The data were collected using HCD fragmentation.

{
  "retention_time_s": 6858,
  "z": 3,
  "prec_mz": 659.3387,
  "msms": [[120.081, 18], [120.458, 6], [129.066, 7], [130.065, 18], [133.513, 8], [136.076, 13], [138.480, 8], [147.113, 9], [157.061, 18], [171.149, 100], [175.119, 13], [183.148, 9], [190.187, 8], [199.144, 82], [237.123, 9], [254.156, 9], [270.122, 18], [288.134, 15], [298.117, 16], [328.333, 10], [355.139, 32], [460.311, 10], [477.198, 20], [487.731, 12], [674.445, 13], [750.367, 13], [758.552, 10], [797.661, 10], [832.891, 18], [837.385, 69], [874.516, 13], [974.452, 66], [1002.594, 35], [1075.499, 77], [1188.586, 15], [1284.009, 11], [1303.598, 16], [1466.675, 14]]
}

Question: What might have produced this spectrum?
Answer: VVLPTYDITHSMLEAMR (99%)

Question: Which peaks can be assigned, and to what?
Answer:
136.08  imm Y
171.15  a2
175.12  y1
199.14  b2
477.20  PTYD internal
487.73  y8++
750.37  y6
832.89  y14++
974.45  y8
1075.50  y9
1188.59  y10
1466.68  y12